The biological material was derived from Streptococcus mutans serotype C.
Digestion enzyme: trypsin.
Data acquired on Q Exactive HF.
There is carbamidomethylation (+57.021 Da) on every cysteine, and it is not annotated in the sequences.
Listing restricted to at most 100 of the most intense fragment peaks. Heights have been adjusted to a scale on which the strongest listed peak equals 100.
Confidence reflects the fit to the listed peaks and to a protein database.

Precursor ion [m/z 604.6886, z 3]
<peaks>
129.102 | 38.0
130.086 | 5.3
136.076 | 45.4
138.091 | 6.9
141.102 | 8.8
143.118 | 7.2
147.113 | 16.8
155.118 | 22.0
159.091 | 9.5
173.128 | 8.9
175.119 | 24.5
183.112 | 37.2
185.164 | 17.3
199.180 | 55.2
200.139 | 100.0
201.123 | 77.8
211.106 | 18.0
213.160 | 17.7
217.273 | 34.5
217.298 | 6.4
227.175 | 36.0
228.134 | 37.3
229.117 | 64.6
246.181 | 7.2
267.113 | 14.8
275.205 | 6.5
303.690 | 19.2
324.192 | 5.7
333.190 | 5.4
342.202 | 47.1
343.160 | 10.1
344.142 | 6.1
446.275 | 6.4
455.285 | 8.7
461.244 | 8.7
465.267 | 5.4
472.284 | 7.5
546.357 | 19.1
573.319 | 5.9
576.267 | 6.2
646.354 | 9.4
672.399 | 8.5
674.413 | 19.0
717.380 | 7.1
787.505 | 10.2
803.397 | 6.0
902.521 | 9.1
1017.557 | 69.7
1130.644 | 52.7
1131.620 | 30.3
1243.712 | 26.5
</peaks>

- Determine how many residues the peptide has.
  16 residues in total.

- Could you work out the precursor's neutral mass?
  1811.044 Da. Working: subtract the proton mass 1.00728 from the m/z, then multiply by 3.

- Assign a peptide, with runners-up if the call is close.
  NLDLLLIDDIQSLAKK
Probability correct: 0.99

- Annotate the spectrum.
  y1 147.113 | y2 275.205 | y5 546.357 | y6 674.413 | y7 787.505 | y8 902.521 | y9 1017.557 | y10 1130.644 | y11 1243.712 | b2 228.134 | b3 343.160 | y1-H2O 129.102 | y1-NH3 130.086 | b2-NH3 211.106 | a2 200.139 | internal LDL 342.202 | internal IDD 344.142 | internal LDLL 455.285

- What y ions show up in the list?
  y1, y2, y5, y6, y7, y8, y9, y10 and y11.

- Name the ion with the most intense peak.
  m/z 200.139 = a2; the first 2 residues (NL), charge 1+, minus CO.

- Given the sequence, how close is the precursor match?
  Against the calculated m/z of 604.6874, the error is +2.0 ppm.

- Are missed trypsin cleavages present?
  1 (after K15).